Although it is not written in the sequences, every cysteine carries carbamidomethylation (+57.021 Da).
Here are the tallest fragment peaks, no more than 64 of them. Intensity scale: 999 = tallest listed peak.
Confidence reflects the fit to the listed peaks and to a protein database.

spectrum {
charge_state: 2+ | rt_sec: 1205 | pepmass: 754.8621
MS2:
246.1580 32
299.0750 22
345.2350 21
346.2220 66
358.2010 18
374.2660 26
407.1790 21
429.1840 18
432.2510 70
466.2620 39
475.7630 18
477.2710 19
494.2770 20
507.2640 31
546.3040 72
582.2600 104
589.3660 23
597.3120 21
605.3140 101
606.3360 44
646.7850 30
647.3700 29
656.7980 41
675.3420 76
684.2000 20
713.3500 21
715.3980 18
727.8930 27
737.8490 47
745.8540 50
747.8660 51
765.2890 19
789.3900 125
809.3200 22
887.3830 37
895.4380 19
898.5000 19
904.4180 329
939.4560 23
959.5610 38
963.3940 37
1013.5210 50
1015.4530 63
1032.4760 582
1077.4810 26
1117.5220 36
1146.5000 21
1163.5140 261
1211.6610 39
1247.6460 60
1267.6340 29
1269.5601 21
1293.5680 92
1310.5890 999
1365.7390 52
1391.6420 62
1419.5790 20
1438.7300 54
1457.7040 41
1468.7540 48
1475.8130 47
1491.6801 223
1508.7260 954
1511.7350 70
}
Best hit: VVFMQDNENSVAR
Posterior probability: 0.99
Mods: none; Elemental formula: C63H101N19O22S; Theoretical neutral mass: 1507.7089 Da; Precursor error: +0.5 ppm; Explained intensity: 71%; Measured neutral mass: 1507.710 Da; Stretches of unproven order: S10-V11, A12-R13
Ion assignments: {"246.1580": "y2", "407.1790": "FMQ internal", "546.3040": "y5", "582.2600": "y10++", "605.3140": "b5", "646.7850": "y11-H2O++", "675.3420": "y6", "745.8540": "precursor-H2O++", "789.3900": "y7", "887.3830": "y8-NH3", "904.4180": "y8", "1015.4530": "y9-NH3", "1032.4760": "y9", "1077.4810": "b9", "1146.5000": "b10-H2O", "1163.5140": "y10", "1293.5680": "y11-NH3", "1310.5890": "y11", "1391.6420": "y12-H2O", "1508.7260": "precursor"}

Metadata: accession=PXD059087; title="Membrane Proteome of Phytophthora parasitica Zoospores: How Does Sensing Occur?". This one is from Phytophthora nicotianae. The study asks which membrane proteins of Phytophthora parasitica zoospores could mediate environmental sensing, and whether they are polarized between flagella and cell body. Flagella and cell bodies were separated by vortexing, enriched for membrane proteins, gel-fractionated into bands and analysed by label-free LC-MS/MS in four biological replicates per fraction. Sample details: material: zoospore flagella membrane fraction; time: zoospore stage; medium: V8 liquid medium, then 2% water agar for 7 days, zoospores released in water; extract: membrane-enriched (Mem-PER), SDS-PAGE gel band in-gel tryptic digest. Peptides were produced with trypsin as the protease. Instrument = timsTOF Pro.